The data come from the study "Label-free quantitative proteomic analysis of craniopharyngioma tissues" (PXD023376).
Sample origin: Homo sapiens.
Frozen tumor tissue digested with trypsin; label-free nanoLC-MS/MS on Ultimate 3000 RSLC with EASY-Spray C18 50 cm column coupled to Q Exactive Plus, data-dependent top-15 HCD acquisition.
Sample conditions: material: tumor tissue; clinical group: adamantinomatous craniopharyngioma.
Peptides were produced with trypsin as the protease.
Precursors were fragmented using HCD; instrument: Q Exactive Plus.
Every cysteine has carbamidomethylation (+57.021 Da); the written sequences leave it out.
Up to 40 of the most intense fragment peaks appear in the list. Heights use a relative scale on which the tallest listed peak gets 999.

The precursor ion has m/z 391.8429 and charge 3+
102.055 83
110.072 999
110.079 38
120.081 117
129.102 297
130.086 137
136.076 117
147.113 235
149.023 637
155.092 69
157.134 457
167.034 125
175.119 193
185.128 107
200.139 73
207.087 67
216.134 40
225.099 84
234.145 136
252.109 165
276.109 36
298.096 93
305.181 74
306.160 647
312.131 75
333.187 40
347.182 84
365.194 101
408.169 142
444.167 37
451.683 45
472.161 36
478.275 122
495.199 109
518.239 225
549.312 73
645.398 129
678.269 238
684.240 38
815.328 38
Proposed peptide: ALSSHCPDMR
Reliability: 99%
PTMs: only the fixed ones
Formula: C46H76N16O16S2
Share of listed intensity explained: 54%
Bond coverage: 7 of 9
From protein: Beta-1,4-glucuronyltransferase 1 (B4GAT1, O43505)
Protein positions: 141-150
Protein's organism: Homo sapiens
Order taken from the database: A1-L2, P7-D8
Interpreted peaks:
110.072  immonium H
157.134  a2
175.119  y1
185.128  b2
207.087  internal SH-H2O
225.099  internal SH
298.096  internal HC
306.160  y2
312.131  internal SSH
408.169  y6++
451.683  y7++
472.161  internal SSHC
495.199  y8++
518.239  y4
678.269  y5
815.328  y6